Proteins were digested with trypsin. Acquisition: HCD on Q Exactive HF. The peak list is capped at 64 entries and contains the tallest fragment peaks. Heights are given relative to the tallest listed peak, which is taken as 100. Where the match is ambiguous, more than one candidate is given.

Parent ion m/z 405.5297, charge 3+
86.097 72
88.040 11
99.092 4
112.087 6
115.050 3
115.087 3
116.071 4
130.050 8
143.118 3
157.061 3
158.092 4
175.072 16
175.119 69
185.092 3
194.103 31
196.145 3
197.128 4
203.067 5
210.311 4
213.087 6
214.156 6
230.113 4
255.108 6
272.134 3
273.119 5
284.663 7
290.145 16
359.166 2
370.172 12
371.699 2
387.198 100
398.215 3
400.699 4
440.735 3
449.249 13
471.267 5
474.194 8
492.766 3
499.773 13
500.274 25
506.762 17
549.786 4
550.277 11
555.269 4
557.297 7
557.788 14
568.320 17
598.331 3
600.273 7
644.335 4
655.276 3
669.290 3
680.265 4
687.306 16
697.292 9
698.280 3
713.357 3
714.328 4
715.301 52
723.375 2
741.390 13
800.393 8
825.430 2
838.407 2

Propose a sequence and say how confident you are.
DSN(deam)RPSGIPDR (prob. 99%)

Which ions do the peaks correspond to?
86.097 immonium L/I | 88.040 a1 | 112.087 immonium R-NH3 | 158.092 y1-NH3 | 175.072 a2 | 175.119 y1 | 185.092 PS internal | 194.103 y3 2+ | 203.067 b2 | 213.087 PD internal | 272.134 y2-H2O | 273.119 y2-NH3 | 290.145 y2 | 359.166 SN(deam)R internal | 370.172 y3-NH3 | 387.198 y3 | 398.215 RPSG internal | 440.735 y8-NH3 2+ | 449.249 y8 2+ | 474.194 b4 | 506.762 y9 2+ | 550.277 y10 2+ | 644.335 y6 | 687.306 a7 | 697.292 b7-H2O | 698.280 b7-NH3 | 715.301 b7 | 723.375 y7-H2O | 741.390 y7

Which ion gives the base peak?
The peak at m/z 387.198 is y3: the last 3 residues (PDR), charge 1+.

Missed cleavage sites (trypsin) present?
Missed sites: 0.

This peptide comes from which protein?
Ig-like domain-containing protein (A0A452RK52, Ursus americanus), residues 66 to 76 (other genes whose proteins hold it: 7).